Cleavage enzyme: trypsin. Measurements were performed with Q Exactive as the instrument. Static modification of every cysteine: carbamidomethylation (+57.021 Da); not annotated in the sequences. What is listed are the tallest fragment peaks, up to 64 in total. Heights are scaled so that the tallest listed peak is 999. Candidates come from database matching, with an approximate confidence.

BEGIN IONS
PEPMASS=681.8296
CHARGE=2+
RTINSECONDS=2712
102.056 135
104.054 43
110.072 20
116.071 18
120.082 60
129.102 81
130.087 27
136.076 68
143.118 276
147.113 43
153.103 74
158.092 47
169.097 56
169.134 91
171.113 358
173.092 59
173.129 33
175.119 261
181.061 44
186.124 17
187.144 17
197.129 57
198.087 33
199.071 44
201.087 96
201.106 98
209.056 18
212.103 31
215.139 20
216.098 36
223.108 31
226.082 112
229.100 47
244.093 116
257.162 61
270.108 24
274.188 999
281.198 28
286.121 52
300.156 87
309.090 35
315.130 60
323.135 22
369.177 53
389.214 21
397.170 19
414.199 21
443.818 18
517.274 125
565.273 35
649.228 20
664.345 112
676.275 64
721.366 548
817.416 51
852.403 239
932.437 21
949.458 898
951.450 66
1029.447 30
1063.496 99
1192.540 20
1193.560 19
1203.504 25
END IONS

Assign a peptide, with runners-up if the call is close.
VAENPMGFGADVR
Posterior probability: 0.99
Competing matches: -

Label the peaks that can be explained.
102.056 [imm E] | 104.054 [imm M] | 120.082 [imm F] | 143.118 [a2] | 153.103 [b2-H2O] | 158.092 [y1-NH3] | 171.113 [b2] | 173.092 [int. AE-CO] | 175.119 [y1] | 201.087 [int. AE] | 201.106 [int. PM-CO] | 212.103 [int. NP] | 216.098 [int. EN-CO] | 226.082 [int. EN-H2O] | 229.100 [int. PM] | 244.093 [int. EN] | 257.162 [y2-NH3] | 274.188 [y2] | 286.121 [int. PMG] | 300.156 [b3] | 315.130 [int. AEN] | 389.214 [y3] | 397.170 [b4-NH3] | 414.199 [b4] | 517.274 [y5] | 664.345 [y6] | 721.366 [y7] | 852.403 [y8] | 932.437 [y9-NH3] | 949.458 [y9] | 1063.496 [y10] | 1192.540 [y11]

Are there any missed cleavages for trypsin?
It has none.

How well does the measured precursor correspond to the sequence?
We calculate m/z 681.8272, so the error is +3.6 ppm.

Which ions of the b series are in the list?
b2, b3 and b4.

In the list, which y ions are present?
y1, y2, y3, y5, y6, y7, y8, y9, y10 and y11.